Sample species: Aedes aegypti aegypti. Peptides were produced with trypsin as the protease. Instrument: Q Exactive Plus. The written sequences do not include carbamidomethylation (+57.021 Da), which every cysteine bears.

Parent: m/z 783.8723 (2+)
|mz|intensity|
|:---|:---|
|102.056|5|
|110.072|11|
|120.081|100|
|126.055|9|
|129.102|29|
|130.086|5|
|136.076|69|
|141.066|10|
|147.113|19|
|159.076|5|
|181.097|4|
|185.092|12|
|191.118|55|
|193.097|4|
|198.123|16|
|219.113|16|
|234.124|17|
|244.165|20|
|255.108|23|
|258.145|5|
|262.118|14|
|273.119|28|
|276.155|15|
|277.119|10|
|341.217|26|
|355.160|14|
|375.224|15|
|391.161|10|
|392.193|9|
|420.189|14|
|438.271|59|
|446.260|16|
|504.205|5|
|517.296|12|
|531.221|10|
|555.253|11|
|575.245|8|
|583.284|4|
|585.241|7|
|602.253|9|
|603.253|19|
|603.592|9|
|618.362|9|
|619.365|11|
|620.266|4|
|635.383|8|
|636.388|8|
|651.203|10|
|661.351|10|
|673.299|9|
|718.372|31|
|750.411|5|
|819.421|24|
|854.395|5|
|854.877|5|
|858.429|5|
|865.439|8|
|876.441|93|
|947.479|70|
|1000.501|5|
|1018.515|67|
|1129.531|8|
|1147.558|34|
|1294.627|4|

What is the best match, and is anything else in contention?
GTNFEAAGTGGSAAVEK (0.99)

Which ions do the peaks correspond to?
immonium E 102.056; immonium F 120.081; y1-H2O 129.102; y1-NH3 130.086; b2-H2O 141.066; y1 147.113; b2 159.076; internal-NF-CO 234.124; b3-H2O 255.108; y2-H2O 258.145; internal-NF 262.118; b3 273.119; y2 276.155; internal-FE 277.119; y3 375.224; internal-NFE 391.161; a4 392.193; b4 420.189; y4 446.260; y5 517.296; b5-H2O 531.221; b6-H2O 602.253; b6 620.266; y7 661.351; b7-H2O 673.299; y8 718.372; y9 819.421; y10-H2O 858.429; y10 876.441; y11 947.479; y12-H2O 1000.501; y12 1018.515; y13 1147.558; y14 1294.627

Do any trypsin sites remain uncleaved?
Missed cleavages: none.